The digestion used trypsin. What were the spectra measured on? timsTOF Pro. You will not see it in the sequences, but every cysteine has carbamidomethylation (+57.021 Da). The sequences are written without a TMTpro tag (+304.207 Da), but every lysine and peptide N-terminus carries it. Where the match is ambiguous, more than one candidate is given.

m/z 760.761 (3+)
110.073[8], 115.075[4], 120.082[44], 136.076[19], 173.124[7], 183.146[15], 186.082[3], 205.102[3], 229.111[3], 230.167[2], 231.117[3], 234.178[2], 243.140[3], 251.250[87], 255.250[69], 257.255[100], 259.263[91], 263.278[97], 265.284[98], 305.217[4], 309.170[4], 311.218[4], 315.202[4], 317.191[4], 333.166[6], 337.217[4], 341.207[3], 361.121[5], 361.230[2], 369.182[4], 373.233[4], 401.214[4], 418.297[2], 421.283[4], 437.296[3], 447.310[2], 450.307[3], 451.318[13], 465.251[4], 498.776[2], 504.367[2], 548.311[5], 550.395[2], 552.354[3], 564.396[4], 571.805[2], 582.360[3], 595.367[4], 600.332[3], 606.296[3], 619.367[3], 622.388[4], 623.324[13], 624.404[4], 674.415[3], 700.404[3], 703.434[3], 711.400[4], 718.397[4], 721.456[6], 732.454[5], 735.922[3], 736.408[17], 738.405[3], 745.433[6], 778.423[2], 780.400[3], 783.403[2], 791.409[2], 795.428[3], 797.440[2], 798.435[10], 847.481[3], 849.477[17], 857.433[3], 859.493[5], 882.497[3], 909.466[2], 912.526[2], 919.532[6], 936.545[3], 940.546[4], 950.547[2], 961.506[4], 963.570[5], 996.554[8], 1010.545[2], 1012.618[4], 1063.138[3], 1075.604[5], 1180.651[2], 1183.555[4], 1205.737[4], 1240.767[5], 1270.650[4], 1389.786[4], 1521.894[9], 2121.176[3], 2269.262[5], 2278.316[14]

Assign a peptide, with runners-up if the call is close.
{"ACSIIFPLIYSEMK": "high"}

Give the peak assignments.
120.082 [imm. F] | 136.076 [imm. Y] | 305.217 [whole tag] | 451.318 [y1] | 582.360 [y2] | 623.324 [b3] | 711.400 [y3] | 718.397 [b4-H2O] | 736.408 [b4] | 798.435 [y4] | 849.477 [b5] | 961.506 [y5] | 996.554 [b6] | 1075.604 [b7-H2O]

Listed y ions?
y1, y2, y3, y4 and y5.

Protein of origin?
Squalene monooxygenase (Sqle, A0A8C2LVW3), residues 559 to 572; number of other genes with the same peptide: 1.